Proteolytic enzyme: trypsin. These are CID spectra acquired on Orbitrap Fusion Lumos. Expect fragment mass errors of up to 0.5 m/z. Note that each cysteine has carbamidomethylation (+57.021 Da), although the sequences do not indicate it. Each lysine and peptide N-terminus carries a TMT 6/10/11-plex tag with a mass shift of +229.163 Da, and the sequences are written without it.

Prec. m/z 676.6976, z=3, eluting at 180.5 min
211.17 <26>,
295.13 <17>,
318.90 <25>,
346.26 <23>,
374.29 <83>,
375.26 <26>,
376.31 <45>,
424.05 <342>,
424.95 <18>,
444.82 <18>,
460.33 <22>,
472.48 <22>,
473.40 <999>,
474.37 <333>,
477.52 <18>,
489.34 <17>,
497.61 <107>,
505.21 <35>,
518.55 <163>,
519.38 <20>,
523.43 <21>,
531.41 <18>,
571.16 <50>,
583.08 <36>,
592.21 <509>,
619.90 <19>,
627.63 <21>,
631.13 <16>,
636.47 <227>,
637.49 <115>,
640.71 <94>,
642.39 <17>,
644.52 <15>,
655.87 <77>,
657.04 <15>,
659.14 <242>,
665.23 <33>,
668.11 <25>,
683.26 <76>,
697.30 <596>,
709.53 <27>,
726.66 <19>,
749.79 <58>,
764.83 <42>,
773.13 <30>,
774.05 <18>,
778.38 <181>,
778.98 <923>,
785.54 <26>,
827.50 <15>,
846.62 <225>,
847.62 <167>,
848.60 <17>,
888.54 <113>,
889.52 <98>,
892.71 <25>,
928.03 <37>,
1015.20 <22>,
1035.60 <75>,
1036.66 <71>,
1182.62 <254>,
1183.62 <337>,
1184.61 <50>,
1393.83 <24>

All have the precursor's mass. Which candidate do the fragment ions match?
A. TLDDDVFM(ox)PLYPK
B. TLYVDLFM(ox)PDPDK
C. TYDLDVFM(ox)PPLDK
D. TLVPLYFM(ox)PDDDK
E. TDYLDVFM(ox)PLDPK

Candidate A.

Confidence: 99%
Peak identities:
318.90  y3^2+
376.31  y1
424.05  y5^2+
473.40  y2
474.37  y2 iso1
497.61  y6^2+
518.55  b7^2+
571.16  y7^2+
583.08  b8-18^2+
592.21  b8^2+
636.47  y3
637.49  y3 iso1
640.71  b9^2+
697.30  b10^2+
778.38  b11^2+
846.62  y5
888.54  b6
1035.60  b7
1182.62  b8